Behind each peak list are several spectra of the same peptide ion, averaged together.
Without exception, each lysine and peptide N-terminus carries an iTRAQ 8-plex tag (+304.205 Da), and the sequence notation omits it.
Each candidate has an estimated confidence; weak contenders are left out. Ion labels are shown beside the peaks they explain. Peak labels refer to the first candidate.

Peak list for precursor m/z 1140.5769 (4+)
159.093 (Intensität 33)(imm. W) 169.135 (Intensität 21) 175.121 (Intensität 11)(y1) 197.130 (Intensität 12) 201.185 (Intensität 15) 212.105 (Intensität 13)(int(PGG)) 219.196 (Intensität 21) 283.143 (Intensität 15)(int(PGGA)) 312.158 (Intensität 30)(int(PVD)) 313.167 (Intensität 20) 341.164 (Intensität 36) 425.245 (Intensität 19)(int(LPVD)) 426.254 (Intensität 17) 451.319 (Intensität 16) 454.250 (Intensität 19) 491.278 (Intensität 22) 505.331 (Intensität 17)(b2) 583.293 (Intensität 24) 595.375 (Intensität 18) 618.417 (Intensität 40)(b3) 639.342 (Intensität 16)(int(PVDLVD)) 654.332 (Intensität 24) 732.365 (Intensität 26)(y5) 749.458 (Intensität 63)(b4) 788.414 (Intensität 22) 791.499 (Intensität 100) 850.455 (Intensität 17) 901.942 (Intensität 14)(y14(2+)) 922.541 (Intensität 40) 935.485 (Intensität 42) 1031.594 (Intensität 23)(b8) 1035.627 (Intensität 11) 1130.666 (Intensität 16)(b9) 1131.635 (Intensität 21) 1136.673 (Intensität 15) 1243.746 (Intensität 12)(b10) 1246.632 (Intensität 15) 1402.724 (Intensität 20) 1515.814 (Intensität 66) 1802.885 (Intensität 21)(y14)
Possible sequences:
- SLLMPGGAVIN[+0.9840]GDFN[+0.9840]NVLPVDLVDPQQVQEFVDHAWYR (weak, 40%)
- SLLMPGGAVIN[+0.9840]GDFNN[+0.9840]VLPVDLVDPQQVQEFVDHAWYR (weak, 40%)
- SLLMPGGAVINGDFN[+0.9840]N[+0.9840]VLPVDLVDPQQVQEFVDHAWYR (very weak, 10%)
The fragments leave the site open.
Protein: Hydrogenase-1 large chain (hyaB, P0ACD8)
Location: 318-355

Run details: The sample was prepared from Escherichia coli. Dissociation method: HCD.